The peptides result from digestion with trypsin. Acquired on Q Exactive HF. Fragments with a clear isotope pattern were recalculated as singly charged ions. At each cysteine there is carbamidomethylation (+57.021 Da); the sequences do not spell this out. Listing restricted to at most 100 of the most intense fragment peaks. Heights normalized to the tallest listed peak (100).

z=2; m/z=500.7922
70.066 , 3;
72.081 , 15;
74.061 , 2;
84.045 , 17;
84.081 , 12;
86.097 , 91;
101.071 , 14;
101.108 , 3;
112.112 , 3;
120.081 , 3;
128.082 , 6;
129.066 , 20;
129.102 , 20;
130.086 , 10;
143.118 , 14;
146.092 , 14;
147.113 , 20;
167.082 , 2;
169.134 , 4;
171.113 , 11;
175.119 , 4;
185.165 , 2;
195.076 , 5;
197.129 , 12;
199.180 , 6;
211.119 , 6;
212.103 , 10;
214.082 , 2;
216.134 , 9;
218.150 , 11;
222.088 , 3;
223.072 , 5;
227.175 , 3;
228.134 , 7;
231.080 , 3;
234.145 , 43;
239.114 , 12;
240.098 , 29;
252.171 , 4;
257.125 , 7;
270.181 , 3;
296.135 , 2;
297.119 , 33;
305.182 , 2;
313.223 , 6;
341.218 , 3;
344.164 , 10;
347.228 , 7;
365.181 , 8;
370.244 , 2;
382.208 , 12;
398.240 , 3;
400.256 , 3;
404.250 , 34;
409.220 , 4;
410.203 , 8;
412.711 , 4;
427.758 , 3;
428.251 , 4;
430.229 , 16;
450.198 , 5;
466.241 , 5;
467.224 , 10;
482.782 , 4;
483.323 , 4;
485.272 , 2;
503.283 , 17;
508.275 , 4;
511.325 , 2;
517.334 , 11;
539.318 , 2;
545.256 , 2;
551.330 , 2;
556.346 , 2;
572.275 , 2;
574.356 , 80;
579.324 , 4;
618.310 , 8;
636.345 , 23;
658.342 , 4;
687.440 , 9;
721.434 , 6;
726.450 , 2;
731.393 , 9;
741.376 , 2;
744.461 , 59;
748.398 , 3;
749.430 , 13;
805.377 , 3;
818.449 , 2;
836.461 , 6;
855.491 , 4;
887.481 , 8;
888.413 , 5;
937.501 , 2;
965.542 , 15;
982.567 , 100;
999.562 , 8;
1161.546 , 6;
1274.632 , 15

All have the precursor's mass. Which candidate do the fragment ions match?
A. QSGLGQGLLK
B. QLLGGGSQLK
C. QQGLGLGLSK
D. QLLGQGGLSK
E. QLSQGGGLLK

C, peptide QQGLGLGLSK.

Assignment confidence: secure
Assigned peaks:
mz,ion
147.113,y1
234.145,y2
347.228,y3
404.250,y4
517.334,y5
574.356,y6
687.440,y7
744.461,y8
257.125,b2
129.102,y1-H2O
130.086,y1-NH3
216.134,y2-H2O
556.346,y6-H2O
726.450,y8-H2O
855.491,y9-NH3
427.758,y9-H2O^2+
428.251,y9-NH3^2+
239.114,b2-H2O
240.098,b2-NH3
296.135,b3-H2O
297.119,b3-NH3
409.220,b4-H2O
410.203,b4-NH3
466.241,b5-H2O
467.224,b5-NH3
579.324,b6-H2O
636.345,b7-H2O
749.430,b8-H2O
836.461,b9-H2O
101.071,a1
143.118,GL-CO internal
171.113,GL internal
228.134,GLG internal
341.218,GLGL internal
84.045,imm. Q-NH3
84.081,imm. K-NH3
86.097,imm. L/I
101.108,imm. K